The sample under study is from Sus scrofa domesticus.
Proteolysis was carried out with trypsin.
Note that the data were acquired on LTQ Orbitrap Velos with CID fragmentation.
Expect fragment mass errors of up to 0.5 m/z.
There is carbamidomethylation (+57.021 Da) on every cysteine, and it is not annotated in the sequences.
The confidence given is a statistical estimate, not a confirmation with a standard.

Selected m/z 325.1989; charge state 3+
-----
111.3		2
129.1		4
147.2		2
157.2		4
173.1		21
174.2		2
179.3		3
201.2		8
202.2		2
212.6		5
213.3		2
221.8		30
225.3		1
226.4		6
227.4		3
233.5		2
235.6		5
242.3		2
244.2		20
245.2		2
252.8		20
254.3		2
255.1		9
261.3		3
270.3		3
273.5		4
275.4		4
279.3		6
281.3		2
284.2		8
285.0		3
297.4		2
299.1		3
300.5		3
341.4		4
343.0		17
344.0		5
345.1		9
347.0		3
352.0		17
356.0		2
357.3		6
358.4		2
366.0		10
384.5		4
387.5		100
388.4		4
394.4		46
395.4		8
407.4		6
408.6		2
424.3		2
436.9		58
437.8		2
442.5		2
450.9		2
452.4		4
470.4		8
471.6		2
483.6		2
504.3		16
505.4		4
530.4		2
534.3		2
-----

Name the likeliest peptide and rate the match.
TVRIPYPK [99%]

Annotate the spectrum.
244.2 -> y2 | 504.3 -> y4 | 252.8 -> y4^2 | 387.5 -> y6^2 | 436.9 -> y7^2 | 201.2 -> b2 | 357.3 -> b3 | 470.4 -> b4 | 284.2 -> b5^2 | 366.0 -> b6^2 | 173.1 -> a2 | 471.6 -> b4+i | 505.4 -> y4+i

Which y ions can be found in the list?
y2, y4, y6 and y7.